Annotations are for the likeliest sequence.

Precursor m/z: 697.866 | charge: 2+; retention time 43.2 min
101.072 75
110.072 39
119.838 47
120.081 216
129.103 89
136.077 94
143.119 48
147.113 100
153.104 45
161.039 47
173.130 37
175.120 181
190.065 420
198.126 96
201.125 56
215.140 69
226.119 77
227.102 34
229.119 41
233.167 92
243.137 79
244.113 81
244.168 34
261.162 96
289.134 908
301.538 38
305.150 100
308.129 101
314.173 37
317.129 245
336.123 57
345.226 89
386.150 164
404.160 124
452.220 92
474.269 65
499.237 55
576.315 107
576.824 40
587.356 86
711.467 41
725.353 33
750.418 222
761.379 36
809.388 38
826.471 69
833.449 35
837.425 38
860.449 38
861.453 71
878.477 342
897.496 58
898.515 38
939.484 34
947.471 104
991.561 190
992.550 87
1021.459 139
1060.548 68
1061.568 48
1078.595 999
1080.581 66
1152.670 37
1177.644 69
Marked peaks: 101.072 -> immonium Q, 136.077 -> immonium Y, 173.130 -> internal SI-28, 175.120 -> y1, 190.065 -> a1, 201.125 -> internal SI, 215.140 -> internal LE-28, 243.137 -> internal LE, 289.134 -> a2, 314.173 -> internal LEA, 317.129 -> b2, 345.226 -> y3, 386.150 -> b3-18, 404.160 -> b3, 474.269 -> y4, 499.237 -> b4-18, 587.356 -> y5, 750.418 -> y6, 861.453 -> y7-17, 878.477 -> y7, 991.561 -> y8, 1061.568 -> y9-17, 1078.595 -> y9
Match: [Carbamidomethyl]-C[Carbamidomethyl]VSIQYLEAVR [65%]; or none of these [35%]
Measured neutral mass: 1393.717 Da

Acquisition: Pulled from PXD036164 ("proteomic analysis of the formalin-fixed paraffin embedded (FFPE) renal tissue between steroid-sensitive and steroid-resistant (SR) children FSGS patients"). The sample under study is from Homo sapiens. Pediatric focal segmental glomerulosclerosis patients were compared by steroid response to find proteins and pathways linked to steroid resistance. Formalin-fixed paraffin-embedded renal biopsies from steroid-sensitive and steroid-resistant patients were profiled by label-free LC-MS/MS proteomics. The sample: material: kidney biopsy, formalin-fixed paraffin-embedded; clinical group: focal segmental glomerulosclerosis (children). For digestion, trypsin was used. Peptides were fragmented with HCD and the spectra were recorded on Q Exactive HF.